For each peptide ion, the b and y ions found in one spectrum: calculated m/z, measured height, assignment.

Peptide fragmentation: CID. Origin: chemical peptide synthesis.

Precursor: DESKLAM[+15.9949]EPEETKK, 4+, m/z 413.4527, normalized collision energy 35
126.090: 1 y3 3+; 138.108: 1 y2 2+; 147.113: 1 y1; 169.104: 1 y4 3+; 188.631: 1 y3 2+; 212.118: 1 y5 3+; 244.469: 2 y6 3+; 245.077: 8 b2; 253.153: 1 y4 2+; 275.208: 1 y2;
287.148: 1 b5 2+; 287.484: 1 y7 3+; 322.666: 1 b6 2+; 332.109: 1 b3; 336.495: 1 y8 3+; 360.174: 1 y9 3+; 366.200: 6 y6 2+; 396.184: 4 b7 2+; 430.722: 1 y7 2+; 440.567: 3 y11 3+;
460.204: 1 b4; 460.705: 1 b8 2+; 469.578: 100 y12 3+; 502.233: 4 b13 3+; 504.239: 5 y8 2+; 505.298: 3 y4; 509.232: 1 b9 2+; 512.592: 3 y13 3+; 539.758: 3 y9 2+; 573.753: 1 b10 2+;
596.300: 3 y10 2+; 634.341: 1 y5; 638.274: 1 b11 2+; 644.325: 1 b6; 660.347: 1 y11 2+; 688.798: 1 b12 2+; 731.393: 1 y6; 791.360: 1 b7; 860.436: 1 y7; 920.403: 1 b8

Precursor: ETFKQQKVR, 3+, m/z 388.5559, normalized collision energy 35
137.597: 1 y2 2+; 175.119: 18 y1; 201.645: 3 y3 2+; 231.098: 8 b2; 265.674: 3 y4 2+; 274.187: 28 y2; 329.703: 15 y5 2+; 378.166: 10 b3; 381.693: 30 b6 2+; 393.751: 16 y6 2+;
402.282: 14 y3; 445.740: 5 b7 2+; 467.285: 100 y7 2+; 506.261: 2 b4; 517.809: 12 y8 2+; 530.341: 4 y4; 634.320: 2 b5; 658.399: 3 y5; 762.378: 1 b6

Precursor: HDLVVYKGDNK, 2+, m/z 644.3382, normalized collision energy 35
253.093: 60 b2; 261.156: 49 y2; 364.192: 5 b6 2+; 366.177: 30 b3; 376.183: 2 y3; 412.219: 3 y7 2+; 428.240: 7 b7 2+; 433.204: 30 y4; 461.753: 5 y8 2+; 465.246: 72 b4;
514.264: 18 b9 2+; 518.295: 5 y9 2+; 561.299: 22 y5; 564.314: 49 b5; 571.285: 37 b10 2+; 575.809: 30 y10 2+; 724.362: 49 y6; 727.377: 23 b6; 823.431: 100 y7; 855.472: 26 b7;
912.494: 20 b8; 922.499: 67 y8; 1027.521: 83 b9; 1035.583: 100 y9; 1141.564: 10 b10; 1150.610: 32 y10

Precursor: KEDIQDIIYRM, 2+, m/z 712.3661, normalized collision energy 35
258.145: 8 b2; 306.159: 10 y2; 348.199: 1 y5 2+; 365.174: 1 b6 2+; 373.172: 18 b3; 469.223: 43 y3; 478.258: 1 b8 2+; 486.256: 13 b4; 559.790: 1 b9 2+; 582.307: 57 y4;
614.314: 8 b5; 637.841: 63 b10 2+; 648.319: 3 y10 2+; 695.391: 100 y5; 729.341: 41 b6; 810.418: 66 y6; 842.425: 20 b7; 938.476: 98 y7; 955.509: 23 b8; 1051.560: 56 y8;
1118.573: 9 b9; 1166.587: 73 y9; 1274.674: 1 b10; 1295.630: 62 y10

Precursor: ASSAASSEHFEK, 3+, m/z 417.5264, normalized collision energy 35
147.113: 1 y1; 159.076: 8 b2; 212.116: 1 y3 2+; 246.108: 1 b3; 276.155: 1 y2; 280.645: 1 y4 2+; 317.146: 2 b4; 345.166: 1 y5 2+; 388.183: 1 b5; 423.224: 1 y3;
432.198: 4 y7 2+; 467.717: 8 y8 2+; 475.215: 1 b6; 503.235: 13 y9 2+; 546.751: 100 y10 2+; 552.733: 2 b11 2+; 590.267: 16 y11 2+; 689.325: 1 y5; 691.289: 1 b8; 776.357: 1 y6;
863.389: 1 y7; 934.427: 1 y8; 975.417: 1 b10